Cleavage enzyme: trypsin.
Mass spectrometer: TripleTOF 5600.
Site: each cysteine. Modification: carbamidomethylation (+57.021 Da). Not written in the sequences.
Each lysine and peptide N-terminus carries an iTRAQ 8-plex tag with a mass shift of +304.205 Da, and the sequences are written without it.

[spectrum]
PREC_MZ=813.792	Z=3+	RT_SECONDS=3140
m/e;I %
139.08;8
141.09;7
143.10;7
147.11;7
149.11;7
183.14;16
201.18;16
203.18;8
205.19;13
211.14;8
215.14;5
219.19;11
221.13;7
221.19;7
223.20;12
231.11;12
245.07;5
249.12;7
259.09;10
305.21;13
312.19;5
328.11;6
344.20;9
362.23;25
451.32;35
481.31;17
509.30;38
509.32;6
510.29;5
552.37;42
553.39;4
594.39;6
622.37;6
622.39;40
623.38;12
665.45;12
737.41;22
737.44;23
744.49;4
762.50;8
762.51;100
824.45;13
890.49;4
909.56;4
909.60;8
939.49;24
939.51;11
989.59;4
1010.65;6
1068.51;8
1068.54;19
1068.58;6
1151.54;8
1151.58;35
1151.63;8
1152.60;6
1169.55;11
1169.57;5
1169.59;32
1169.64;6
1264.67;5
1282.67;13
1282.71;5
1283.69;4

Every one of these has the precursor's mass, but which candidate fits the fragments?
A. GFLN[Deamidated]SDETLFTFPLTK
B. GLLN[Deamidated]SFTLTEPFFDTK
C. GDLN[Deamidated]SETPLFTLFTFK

A.

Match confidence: very strong
Annotated peaks: int. FT-28 at 221.13; int. FT-18 at 231.11; int. DE at 245.07; int. FT at 249.12; int. PLT at 312.19; b1 at 362.23; y1 at 451.32; a2 at 481.31; b2 at 509.30; y2 at 552.37; a3 at 594.39; b3 at 622.39; y3 at 665.45; b4 at 737.41; y4-18 at 744.49; y4 at 762.51; b5 at 824.45; y5 at 909.56; b6 at 939.49; b7 at 1068.51; b8-18 at 1151.54; b8 at 1169.55; b9 at 1282.67